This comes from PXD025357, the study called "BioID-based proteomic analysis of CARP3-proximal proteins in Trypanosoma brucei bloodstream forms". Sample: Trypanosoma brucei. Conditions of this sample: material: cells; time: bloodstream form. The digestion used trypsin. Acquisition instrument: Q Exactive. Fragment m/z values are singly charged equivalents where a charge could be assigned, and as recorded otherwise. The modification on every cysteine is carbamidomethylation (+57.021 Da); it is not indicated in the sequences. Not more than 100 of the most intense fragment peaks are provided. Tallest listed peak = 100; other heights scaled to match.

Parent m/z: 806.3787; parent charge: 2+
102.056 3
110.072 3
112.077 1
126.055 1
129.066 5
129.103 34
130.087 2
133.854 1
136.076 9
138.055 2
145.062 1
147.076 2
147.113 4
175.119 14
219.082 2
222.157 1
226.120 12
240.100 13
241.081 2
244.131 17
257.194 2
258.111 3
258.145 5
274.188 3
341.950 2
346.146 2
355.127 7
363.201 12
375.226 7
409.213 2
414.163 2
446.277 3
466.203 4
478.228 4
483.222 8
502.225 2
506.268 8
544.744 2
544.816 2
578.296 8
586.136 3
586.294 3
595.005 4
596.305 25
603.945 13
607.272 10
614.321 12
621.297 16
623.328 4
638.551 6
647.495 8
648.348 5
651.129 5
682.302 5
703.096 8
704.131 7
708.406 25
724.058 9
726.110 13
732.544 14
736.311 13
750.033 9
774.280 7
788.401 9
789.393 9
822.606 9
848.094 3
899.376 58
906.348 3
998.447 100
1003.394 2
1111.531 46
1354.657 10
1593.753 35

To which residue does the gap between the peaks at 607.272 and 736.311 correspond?
The gap equals 129.039 and corresponds to glutamate (E), which has a residue mass of 129.043.

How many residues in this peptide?
A total of 13 residues.

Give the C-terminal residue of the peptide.
That is arginine (R).

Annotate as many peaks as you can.
175.119 = y1 +R; 363.201 = y3 +ST; 478.228 = y4 +D; 607.272 = y5 +E; 736.311 = y6 +E; 899.376 = y7 +Y; 998.447 = y8 +V; 1111.531 = y9 +I; 1354.657 = y11 +DK; 258.111 = b2 +EQ; 614.321 = b5 +DKI; 240.100 = b2-H2O; 241.081 = b2-NH3; 355.127 = b3-H2O; 483.222 = b4-H2O; 596.305 = b5-H2O; 102.056 = a1; 244.131 = int(DK); 136.076 = imm(Y)

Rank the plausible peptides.
EQDKIVYEEDSTR
Certainty: 0.99
Runners-up: -